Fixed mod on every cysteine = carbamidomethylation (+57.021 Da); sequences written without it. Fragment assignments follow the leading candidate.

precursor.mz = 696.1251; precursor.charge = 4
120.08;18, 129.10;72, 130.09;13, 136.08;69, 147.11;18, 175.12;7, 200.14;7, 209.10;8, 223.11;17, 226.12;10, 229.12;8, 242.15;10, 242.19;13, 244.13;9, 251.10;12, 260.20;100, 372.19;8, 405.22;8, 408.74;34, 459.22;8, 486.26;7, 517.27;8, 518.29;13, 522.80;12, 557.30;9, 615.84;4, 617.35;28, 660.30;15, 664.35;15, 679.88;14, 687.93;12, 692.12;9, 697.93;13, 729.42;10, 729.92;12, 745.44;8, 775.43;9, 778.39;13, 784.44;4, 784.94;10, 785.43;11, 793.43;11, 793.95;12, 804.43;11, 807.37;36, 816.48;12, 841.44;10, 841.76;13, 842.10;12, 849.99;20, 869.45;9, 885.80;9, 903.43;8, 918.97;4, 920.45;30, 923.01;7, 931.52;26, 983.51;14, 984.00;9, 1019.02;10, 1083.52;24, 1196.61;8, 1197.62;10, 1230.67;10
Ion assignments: {"260.20": "y2", "129.10": "y1-H2O", "136.08": "immonium Y", "807.37": "b8", "408.74": "y7 2+", "920.45": "b9", "617.35": "y5", "931.52": "y16 2+", "1083.52": "b10", "849.99": "y15 2+", "120.08": "immonium F", "147.11": "y1", "660.30": "b7", "983.51": "b18 2+", "679.88": "y12 2+", "518.29": "y4", "242.19": "y2-H2O", "130.09": "y1-NH3", "729.92": "y13 2+ isotope", "522.80": "y9 2+", "816.48": "y7", "785.43": "y14-NH3 2+ isotope", "1019.02": "b19 2+", "841.44": "b23 3+", "784.94": "y14-NH3 2+", "729.42": "y13 2+", "1197.62": "b11 isotope", "1230.67": "y11", "242.15": "LQ internal", "869.45": "b16 2+", "244.13": "DK internal", "1196.61": "b11", "372.19": "b4", "405.22": "YLQ internal", "903.43": "b9-NH3", "745.44": "y6", "229.12": "EV internal", "459.22": "b5", "200.14": "AK internal", "486.26": "KVEE internal", "923.01": "y16-NH3 2+", "784.44": "y14-H2O 2+", "615.84": "y11 2+", "918.97": "b17 2+"}
Proposed peptide: GADKSSNFLYLQVKGEVEAKVEELK
Chance of being right: 99%
Runners-up: -
Formula: C124H201N31O41
Calculated mass: 2780.4596 Da
Residues whose order the peaks leave open: G1-K4, S6-N7, G15-E16

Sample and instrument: Species: Homo sapiens. Digestion protease: trypsin. Method used for fragmentation: HCD.